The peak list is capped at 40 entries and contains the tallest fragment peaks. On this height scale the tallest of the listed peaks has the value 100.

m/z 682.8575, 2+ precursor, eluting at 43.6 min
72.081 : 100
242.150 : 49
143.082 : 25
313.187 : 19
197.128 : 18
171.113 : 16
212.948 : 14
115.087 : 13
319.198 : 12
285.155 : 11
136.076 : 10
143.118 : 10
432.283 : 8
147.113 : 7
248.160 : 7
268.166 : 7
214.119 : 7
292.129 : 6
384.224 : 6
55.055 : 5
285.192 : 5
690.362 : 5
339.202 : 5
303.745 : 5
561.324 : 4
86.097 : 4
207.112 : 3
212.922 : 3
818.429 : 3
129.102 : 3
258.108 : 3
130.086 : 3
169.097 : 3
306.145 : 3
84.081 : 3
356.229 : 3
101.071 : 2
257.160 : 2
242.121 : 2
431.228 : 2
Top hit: AAVAAYQEEIATK - 0.99
Chemical formula: C60H97N15O21; Theoretical neutral mass: 1363.6983 Da; Matched intensity: 79%; Bond coverage: 11 of 12; From protein: Leucine--tRNA ligase (leuS, A0ABN9YPF6); Protein positions: 280-292; Protein's organism: Fructobacillus tropaeoli; Stretches of unproven order: none
Peak identities: 147.11 (y1), 248.16 (y2), 319.20 (y3), 432.28 (y4), 561.32 (y5), 690.36 (y6), 818.43 (y7), 143.08 (b2), 242.15 (b3), 313.19 (b4), 384.22 (b5), 129.10 (y1-H2O), 130.09 (y1-NH3), 115.09 (a2), 285.19 (a4), 356.23 (a5), 143.12 (int. AV-CO), 171.11 (int. AV), 258.11 (int. QE), 292.13 (int. YQ), 306.15 (int. AAY), 72.08 (immonium V), 84.08 (immonium K-NH3), 86.10 (immonium L/I), 101.07 (immonium Q), 136.08 (immonium Y)

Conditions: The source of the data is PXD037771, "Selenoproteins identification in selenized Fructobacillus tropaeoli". Source species: Fructobacillus tropaeoli. Sample conditions: strain: CRL 2034; material: cell-free extract; medium: MRSf; time: 24 h growth; extract: size-exclusion chromatography selenium peak fraction, trypsin digest. enzyme=trypsin. Setup: Q Exactive HF, HCD.